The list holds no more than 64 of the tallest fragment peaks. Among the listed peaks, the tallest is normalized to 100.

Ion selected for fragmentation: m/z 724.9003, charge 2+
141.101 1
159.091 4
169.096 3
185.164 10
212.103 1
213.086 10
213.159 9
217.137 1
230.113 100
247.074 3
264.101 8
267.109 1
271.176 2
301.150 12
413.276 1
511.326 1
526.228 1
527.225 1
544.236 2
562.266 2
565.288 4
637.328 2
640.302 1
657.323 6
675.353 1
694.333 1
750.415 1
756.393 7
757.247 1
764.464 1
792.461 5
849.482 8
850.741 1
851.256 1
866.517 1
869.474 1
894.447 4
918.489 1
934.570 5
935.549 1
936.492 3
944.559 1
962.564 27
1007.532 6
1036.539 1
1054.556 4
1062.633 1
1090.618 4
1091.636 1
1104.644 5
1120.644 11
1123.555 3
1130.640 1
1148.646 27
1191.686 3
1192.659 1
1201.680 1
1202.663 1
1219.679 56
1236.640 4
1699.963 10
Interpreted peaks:
  230.113 y2 +PN
  301.150 y3 +A
  1123.555 y10
  1236.640 y11 +L
  213.159 b2 +VL
  413.276 b4 +LS
  792.461 b7 +LEH
  849.482 b8 +G
  962.564 b9 +L
  1148.646 b10 +W
  1219.679 b11 +A
  212.103 y2-H2O
  213.086 y2-NH3
  640.302 y6-NH3
  944.559 b9-H2O
  1130.640 b10-H2O
  1201.680 b11-H2O
  185.164 a2
  764.464 a7
  934.570 a9
  1120.644 a10
  1191.686 a11
  141.101 int AP-CO
  169.096 int AP
  267.109 int EH
  159.091 Imm-W
Peptide: VLLSLEHGLWAPN - very strong
PTMs: none; Molecular formula: C68H105N17O18; Error: +2.6 ppm; Protein's organism: Homo sapiens; Specificity: one end was not made by the enzyme

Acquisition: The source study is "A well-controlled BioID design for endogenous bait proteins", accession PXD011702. Organism: Homo sapiens. The sample: strain: HCT116; material: cells; treatment: doxorubicin and biotin; dose: doxorubicin 1 µM; biotin 50 µM; time: 24 h; medium: McCoy's 5A with dialyzed FBS; extract: streptavidin enrichment of biotinylated proteins. Proteins were digested with trypsin. Spectra were acquired on Q Exactive. The peak lists were processed by MaxQuant, which moves fragments of known charge to their 1+ m/z.